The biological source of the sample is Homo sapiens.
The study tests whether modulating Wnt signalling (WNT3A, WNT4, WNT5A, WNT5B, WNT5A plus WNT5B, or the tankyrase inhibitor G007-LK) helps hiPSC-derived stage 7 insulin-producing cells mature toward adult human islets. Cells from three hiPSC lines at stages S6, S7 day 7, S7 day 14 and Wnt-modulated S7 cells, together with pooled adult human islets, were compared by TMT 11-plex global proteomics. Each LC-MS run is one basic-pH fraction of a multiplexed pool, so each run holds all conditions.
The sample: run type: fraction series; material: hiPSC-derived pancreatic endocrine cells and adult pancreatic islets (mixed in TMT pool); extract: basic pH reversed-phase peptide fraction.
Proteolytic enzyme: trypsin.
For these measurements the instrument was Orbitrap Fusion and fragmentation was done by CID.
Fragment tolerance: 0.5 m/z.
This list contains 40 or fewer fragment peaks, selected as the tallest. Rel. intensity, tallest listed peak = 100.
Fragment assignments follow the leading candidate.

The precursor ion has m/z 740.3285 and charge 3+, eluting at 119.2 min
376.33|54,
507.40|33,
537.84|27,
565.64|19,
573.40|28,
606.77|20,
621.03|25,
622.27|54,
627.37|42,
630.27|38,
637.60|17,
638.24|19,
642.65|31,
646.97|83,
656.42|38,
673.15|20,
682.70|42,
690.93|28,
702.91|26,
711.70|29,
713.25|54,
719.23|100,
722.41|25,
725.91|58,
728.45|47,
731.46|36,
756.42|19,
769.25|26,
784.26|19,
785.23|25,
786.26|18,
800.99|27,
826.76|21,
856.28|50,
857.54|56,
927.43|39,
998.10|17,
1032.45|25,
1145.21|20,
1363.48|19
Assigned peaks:
  376.33 y1 +K[TMT6plex]
  507.40 y2 +M
  622.27 y3 +D
  769.25 y4 +M[Oxidation]
  856.28 y5 +S
  927.43 y6 +A
  537.84 y7 2+ +M[Oxidation]
  1145.21 b7
  573.40 b7 2+
  646.97 b8 2+ +M[Oxidation]
  1363.48 b9 +A
  682.70 b9 2+
  725.91 b10 2+ +S
  673.15 b9-H2O 2+
Match: [TMT6plex]-C[Carbamidomethyl]LC[Carbamidomethyl]YDGFM[Oxidation]ASM[Oxidation]DMK[TMT6plex]
ID confidence: good
Also possible: [TMT6plex]-C[Carbamidomethyl]LC[Carbamidomethyl]YDGFM[Oxidation]ASMDM[Oxidation]K[TMT6plex] - speculative
Modified residues: a TMT 6/10/11-plex tag on the N-terminus, carbamidomethylation on C1, carbamidomethylation on C3, oxidation on M8, oxidation on M11 and a TMT 6/10/11-plex tag on K14; Elemental formula: C87[13C]8H149N19[15N]2O29S5; Calculated monoisotopic mass: 2217.9643 Da; Error: -0.3 ppm; Explained intensity: 40%; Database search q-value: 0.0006; From protein: Fibrillin-2 (FBN2, P35556); Protein's organism: Homo sapiens